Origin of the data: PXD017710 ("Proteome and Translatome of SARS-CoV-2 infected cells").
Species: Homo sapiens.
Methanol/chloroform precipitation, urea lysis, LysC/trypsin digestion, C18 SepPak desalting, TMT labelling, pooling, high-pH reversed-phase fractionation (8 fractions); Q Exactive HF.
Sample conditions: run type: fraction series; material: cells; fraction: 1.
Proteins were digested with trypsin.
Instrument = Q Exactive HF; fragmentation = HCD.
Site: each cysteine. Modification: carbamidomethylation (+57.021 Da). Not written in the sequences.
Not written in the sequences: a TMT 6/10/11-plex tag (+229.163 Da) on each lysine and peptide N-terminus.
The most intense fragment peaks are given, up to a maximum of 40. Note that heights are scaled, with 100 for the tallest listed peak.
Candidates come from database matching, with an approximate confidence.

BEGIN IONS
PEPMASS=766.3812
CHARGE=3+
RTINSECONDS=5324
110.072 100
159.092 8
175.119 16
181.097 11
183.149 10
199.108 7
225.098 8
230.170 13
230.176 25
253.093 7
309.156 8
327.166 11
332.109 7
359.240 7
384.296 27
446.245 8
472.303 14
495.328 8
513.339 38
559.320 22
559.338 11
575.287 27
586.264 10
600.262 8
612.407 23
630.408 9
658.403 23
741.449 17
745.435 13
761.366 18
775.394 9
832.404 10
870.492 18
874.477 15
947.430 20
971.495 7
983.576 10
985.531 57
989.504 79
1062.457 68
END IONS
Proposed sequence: SEEWADN[Deamidated]HLPLTDAELAR, probability 99%
PTMs: deamidation on N7
From protein: Perilipin-3 (PLIN3, O60664)
Order taken from the database: S1-E2, P10-L11, T12-D13, A14-E15, L16-A17
Assigned peaks:
ion	m/z
y1	175.119
y3	359.240
y5	559.320
y7	775.394
y9	985.531
b2	446.245
b3	575.287
b4	761.366
b5	832.404
b6	947.430
b7	1062.457
b8^2	600.262
internal N[Deamidated]H-28	225.098
internal N[Deamidated]H	253.093
immonium H	110.072
immonium W	159.092
cleaved tag	230.170